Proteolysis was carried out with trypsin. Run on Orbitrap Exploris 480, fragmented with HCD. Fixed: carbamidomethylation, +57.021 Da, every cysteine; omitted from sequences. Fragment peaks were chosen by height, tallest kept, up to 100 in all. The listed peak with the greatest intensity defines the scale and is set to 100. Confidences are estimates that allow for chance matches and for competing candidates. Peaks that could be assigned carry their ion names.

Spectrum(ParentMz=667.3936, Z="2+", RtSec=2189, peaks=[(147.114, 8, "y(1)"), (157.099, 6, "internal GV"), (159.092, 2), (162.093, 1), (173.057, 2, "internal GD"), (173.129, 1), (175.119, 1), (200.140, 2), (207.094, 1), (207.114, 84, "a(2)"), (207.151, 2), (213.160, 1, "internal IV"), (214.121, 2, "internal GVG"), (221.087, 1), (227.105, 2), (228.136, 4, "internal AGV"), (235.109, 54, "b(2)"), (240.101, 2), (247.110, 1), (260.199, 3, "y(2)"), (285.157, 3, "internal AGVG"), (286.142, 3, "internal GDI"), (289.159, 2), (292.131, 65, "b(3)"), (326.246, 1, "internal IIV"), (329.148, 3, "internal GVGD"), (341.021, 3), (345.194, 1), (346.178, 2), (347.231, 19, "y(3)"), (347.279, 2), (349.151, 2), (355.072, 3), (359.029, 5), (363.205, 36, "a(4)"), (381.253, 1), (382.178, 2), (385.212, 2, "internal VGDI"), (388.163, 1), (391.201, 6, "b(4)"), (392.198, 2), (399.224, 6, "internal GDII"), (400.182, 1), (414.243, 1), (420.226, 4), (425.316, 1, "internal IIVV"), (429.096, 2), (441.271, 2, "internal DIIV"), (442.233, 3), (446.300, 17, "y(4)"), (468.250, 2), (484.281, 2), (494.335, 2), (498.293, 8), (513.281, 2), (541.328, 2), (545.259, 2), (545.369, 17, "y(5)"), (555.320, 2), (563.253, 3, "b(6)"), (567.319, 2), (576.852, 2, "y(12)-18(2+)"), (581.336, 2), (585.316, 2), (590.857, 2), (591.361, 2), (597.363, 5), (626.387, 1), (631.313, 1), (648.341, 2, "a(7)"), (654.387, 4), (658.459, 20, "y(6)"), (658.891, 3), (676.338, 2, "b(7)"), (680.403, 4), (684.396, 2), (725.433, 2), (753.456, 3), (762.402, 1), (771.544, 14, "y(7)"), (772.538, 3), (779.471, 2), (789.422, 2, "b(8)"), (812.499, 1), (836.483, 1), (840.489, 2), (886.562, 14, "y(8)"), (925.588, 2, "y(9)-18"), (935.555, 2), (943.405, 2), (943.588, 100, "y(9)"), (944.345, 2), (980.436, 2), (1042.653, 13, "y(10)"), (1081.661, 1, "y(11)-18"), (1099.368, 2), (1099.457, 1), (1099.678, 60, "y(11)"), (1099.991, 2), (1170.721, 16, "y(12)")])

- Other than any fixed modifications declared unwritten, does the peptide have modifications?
  None.

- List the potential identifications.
  YAGVGDIIVVSIK
Assignment confidence: 99%
Alternative assignments: nothing close

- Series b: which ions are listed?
  b2, b3, b4, b6, b7 and b8.